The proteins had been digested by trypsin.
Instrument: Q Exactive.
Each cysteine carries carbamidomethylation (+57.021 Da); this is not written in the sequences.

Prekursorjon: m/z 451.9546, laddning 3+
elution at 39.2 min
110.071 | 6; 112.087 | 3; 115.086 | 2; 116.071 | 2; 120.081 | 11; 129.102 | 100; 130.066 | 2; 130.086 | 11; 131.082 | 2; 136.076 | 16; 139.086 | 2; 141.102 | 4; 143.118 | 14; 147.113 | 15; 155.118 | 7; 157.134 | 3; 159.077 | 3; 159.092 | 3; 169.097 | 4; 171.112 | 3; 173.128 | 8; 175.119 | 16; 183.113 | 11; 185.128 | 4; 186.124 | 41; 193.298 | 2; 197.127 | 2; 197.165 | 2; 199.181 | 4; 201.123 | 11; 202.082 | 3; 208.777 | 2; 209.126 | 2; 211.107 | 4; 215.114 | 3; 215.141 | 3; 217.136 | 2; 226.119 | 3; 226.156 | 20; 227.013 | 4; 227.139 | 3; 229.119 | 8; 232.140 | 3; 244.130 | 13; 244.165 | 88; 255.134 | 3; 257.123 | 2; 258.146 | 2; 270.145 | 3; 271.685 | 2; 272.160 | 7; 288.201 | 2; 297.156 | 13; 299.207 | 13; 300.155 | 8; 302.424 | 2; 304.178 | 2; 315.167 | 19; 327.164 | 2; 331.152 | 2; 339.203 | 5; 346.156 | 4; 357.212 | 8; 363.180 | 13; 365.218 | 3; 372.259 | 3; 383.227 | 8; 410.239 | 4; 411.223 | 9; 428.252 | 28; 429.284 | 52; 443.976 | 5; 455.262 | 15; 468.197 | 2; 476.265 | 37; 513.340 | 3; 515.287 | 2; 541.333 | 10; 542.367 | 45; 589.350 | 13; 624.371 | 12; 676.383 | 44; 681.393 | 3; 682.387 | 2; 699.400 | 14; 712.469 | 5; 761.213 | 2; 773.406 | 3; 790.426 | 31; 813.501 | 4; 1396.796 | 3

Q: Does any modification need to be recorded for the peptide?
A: Modifications to report: none.

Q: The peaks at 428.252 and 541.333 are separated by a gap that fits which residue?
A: With a residue mass of 113.084, leucine or isoleucine (L/I) matches the gap of 113.081.

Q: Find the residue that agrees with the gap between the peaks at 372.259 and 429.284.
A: The match is glycine (G): gap 57.025, residue mass 57.021.

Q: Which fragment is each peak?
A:
129.102	y1-H2O
130.086	y1-NH3
147.113	y1
215.141	y4^2
226.119	b2-H2O
226.156	y2-H2O
227.139	y2-NH3
244.130	b2
244.165	y2
271.685	y5^2
272.160	internal ITG
299.207	internal IGK
300.155	internal DLA
339.203	b3-H2O
357.212	b3
372.259	y3
410.239	b4-H2O
411.223	b4-NH3
428.252	b4
429.284	y4
513.340	a5
541.333	b5
542.367	y5
624.371	b6-H2O
681.393	b7-H2O
682.387	b7-NH3
699.400	b7
712.469	y7

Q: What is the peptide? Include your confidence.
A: KDLAITGIIGKPK
Assignment confidence: 0.99
Close rivals: -
Another precursor seems to contribute: INSIIMGR (2+), giving y1 175.119, y2 232.140, b3 315.167, y3 363.180, y4 476.265, y5 589.350, y6 676.383, y7 790.426